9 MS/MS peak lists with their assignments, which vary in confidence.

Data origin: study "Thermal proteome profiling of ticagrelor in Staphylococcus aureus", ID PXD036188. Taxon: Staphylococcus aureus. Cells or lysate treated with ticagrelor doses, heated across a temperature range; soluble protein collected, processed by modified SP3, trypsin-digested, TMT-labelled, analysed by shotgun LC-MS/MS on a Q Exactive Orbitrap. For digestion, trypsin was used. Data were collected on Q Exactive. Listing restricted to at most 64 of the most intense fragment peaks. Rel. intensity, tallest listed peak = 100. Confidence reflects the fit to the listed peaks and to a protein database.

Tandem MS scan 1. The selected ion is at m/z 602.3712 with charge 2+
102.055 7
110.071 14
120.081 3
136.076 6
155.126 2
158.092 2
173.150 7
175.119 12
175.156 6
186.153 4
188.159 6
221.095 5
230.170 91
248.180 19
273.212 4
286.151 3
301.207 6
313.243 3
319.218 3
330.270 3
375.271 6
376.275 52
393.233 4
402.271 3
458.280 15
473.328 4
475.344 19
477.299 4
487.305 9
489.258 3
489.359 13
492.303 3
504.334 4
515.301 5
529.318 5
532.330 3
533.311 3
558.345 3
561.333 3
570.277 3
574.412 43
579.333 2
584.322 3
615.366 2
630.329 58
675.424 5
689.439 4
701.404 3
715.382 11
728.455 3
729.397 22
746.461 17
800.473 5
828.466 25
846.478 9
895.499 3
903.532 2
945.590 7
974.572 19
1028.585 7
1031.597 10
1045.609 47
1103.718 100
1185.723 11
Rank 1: no peptide assigned

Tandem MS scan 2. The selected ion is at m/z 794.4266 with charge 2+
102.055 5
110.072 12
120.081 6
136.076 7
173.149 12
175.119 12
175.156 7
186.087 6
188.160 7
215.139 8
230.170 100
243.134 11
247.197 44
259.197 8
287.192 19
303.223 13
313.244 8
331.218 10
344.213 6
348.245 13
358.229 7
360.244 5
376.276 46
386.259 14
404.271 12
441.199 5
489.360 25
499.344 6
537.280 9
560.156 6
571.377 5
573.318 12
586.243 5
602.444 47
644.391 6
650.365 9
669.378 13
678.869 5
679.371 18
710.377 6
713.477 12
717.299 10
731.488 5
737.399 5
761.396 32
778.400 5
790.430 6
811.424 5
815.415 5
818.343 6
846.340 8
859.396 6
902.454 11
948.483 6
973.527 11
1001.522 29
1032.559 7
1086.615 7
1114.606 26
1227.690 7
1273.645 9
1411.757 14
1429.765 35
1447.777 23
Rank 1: unknown

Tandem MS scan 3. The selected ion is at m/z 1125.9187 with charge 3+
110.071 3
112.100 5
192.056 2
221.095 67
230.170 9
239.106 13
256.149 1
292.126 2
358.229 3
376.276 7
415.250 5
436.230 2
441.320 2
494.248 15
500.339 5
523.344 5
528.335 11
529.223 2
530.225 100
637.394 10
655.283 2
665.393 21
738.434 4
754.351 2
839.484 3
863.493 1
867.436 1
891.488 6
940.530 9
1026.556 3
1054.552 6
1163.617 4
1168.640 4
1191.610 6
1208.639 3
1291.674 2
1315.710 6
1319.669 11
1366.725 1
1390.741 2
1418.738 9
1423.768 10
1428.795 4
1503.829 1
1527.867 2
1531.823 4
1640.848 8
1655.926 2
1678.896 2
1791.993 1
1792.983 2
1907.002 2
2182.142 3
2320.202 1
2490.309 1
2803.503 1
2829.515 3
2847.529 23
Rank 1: (tmt)-DEK(tmt)VSEYGIEQADGTLIQYDSEAK(tmt)
Estimated confidence: uncertain
Could also be: nothing close
Ions assigned: whole tag at 230.170; y1 at 376.276; b7-H2O at 1291.674; b8 at 1366.725

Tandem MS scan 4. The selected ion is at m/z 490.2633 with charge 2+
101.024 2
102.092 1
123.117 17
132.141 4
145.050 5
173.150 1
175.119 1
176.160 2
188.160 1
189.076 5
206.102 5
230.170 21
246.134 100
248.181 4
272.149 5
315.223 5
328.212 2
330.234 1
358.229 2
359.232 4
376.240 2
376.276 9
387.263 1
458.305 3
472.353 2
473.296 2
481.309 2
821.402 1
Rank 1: no reliable match

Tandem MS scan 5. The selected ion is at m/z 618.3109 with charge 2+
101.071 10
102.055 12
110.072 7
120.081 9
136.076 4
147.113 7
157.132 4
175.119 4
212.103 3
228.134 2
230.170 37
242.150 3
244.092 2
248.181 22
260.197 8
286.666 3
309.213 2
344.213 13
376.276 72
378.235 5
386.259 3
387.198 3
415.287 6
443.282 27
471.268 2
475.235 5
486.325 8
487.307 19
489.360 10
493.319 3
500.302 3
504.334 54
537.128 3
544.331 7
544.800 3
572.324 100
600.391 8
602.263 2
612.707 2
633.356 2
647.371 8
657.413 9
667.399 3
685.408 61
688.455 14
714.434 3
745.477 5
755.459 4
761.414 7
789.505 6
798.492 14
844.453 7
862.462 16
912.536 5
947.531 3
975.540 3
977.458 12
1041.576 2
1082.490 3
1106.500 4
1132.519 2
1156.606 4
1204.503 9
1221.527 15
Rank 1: no reliable match

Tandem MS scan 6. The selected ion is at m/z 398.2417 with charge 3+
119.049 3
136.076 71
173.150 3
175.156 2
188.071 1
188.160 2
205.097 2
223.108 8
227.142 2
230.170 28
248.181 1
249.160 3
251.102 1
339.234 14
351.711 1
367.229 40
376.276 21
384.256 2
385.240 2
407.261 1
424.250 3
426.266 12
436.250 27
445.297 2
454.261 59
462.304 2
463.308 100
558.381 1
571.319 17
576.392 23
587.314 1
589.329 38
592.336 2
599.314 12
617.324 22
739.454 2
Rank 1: (tmt)-MNAALSK(tmt)
Estimated confidence: uncertain
Could also be: nothing close
Ions assigned: y2 at 463.308; a4 at 589.329; whole tag at 230.170; y3 at 576.392; b4 at 617.324; y1 at 376.276; b4-H2O at 599.314; y2-H2O at 445.297; y3-H2O at 558.381

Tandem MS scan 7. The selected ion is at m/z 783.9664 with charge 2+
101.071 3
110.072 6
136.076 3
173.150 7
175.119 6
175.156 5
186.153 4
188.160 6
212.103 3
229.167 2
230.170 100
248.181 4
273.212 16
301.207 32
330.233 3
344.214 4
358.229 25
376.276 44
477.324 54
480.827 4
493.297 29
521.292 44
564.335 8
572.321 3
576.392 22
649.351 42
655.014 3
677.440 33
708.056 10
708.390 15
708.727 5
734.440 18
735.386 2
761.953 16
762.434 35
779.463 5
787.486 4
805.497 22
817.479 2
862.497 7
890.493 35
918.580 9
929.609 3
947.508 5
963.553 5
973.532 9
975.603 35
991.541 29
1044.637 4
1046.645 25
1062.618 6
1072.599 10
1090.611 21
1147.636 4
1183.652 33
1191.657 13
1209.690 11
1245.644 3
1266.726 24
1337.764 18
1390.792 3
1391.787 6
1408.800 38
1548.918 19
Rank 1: not identified

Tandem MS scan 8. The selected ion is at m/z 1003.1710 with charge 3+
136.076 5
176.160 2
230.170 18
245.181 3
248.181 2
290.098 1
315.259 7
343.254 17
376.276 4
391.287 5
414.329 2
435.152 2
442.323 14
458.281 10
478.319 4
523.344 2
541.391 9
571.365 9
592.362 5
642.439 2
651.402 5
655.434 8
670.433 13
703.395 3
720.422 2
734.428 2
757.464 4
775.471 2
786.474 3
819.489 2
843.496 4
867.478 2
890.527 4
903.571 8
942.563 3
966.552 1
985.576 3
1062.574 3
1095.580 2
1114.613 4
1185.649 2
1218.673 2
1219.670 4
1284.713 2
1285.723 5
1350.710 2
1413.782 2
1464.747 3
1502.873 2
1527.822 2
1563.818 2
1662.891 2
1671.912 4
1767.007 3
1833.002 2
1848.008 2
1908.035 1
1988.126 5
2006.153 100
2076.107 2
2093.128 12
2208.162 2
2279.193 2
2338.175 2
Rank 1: not identified

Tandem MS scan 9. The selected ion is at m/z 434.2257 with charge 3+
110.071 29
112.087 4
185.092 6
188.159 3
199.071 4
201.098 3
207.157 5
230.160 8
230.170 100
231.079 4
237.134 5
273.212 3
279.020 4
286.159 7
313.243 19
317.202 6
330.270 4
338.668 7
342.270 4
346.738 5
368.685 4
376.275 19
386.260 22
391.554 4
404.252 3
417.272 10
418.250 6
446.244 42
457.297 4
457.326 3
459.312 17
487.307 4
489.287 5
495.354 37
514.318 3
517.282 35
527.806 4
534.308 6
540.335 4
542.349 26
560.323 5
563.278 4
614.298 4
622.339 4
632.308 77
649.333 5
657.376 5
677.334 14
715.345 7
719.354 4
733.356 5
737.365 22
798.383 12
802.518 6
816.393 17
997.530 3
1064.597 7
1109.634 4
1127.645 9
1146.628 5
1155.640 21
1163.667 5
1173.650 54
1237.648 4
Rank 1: not identified